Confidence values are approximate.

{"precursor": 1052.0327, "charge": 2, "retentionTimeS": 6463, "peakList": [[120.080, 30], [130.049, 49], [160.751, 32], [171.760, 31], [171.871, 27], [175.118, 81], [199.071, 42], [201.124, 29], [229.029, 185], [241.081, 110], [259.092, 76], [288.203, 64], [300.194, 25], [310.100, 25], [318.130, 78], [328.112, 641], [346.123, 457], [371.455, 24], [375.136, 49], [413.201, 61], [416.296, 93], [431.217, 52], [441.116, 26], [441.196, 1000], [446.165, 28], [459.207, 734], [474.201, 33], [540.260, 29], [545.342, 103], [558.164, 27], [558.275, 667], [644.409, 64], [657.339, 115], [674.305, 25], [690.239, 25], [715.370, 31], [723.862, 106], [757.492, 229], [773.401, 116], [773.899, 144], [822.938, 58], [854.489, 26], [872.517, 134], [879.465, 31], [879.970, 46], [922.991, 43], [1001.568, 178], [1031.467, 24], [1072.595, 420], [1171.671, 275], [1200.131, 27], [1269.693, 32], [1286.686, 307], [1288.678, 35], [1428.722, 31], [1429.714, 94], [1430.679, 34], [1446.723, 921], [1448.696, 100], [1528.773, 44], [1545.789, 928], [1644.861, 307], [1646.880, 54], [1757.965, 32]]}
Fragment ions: b1 at 130.049; y1 at 175.118; internal SL at 201.124; b2-H2O at 241.081; b2 at 259.092; y2 at 288.203; internal SLV at 300.194; a3 at 318.130; b3-H2O at 328.112; b3 at 346.123; y3 at 416.296; b4-H2O at 441.196; b4 at 459.207; internal VVC(+57.02)D at 474.201; b5-H2O at 540.260; y4 at 545.342; b5 at 558.275; y5 at 644.409; b6 at 657.339; y12++ at 723.862; y6 at 757.492; y13++ at 773.401; y13++ iso1 at 773.899; y14++ at 822.938; y7 at 872.517; y15++ at 879.465; y15++ iso1 at 879.970; y16++ at 922.991; y8 at 1001.568; b9 at 1031.467; y9 at 1072.595; y10 at 1171.671; y11 at 1286.686; y12-H2O at 1428.722; y12 at 1446.723; y13-NH3 at 1528.773; y13 at 1545.789; y14 at 1644.861
Top candidate: (+42.01)-SESLVVC(+57.02)DVAEDLVEKLR
Estimated probability: 99%
Competing matches: -
Mods: acetylation on the N-terminus and carbamidomethylation on C7 | Theoretical neutral mass: 2102.0565 Da | Precursor error: -2.7 ppm | Explained intensity: 88% | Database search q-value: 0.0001

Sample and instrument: Derived from Homo sapiens. The peptides come from proteins digested with Lys-N. Acquired on Orbitrap Eclipse with HCD.